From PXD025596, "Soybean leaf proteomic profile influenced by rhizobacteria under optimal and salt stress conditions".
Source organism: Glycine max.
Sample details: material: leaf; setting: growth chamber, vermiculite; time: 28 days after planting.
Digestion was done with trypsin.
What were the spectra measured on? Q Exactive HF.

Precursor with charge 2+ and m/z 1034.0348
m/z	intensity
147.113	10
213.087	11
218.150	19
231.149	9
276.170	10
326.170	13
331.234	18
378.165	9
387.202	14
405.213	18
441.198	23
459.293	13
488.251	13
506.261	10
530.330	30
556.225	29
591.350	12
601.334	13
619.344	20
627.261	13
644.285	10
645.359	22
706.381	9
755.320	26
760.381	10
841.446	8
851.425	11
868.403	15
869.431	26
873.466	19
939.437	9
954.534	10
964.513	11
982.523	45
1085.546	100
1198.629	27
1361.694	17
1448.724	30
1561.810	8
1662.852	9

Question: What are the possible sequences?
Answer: KFETLSYLPDLDDAQLAK (confidence 0.98)

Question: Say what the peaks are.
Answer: 147.113 [y1] | 218.150 [y2] | 331.234 [y3] | 459.293 [y4] | 530.330 [y5] | 645.359 [y6] | 760.381 [y7] | 873.466 [y8] | 1085.546 [y10] | 1198.629 [y11] | 1361.694 [y12] | 1448.724 [y13] | 1561.810 [y14] | 1662.852 [y15] | 276.170 [b2] | 405.213 [b3] | 506.261 [b4] | 619.344 [b5] | 706.381 [b6] | 869.431 [b7] | 982.523 [b8] | 387.202 [b3-H2O] | 488.251 [b4-H2O] | 601.334 [b5-H2O] | 851.425 [b7-H2O] | 964.513 [b8-H2O] | 591.350 [a5] | 841.446 [a7] | 954.534 [a8] | 213.087 [internal-PD] | 326.170 [internal-LPD] | 378.165 [internal-FET] | 441.198 [internal-PDLD] | 556.225 [internal-PDLDD] | 627.261 [internal-PDLDDA]

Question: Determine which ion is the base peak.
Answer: Ion: y10. m/z: 1085.546. Corresponds to the last 10 residues (PDLDDAQLAK), charge 1+.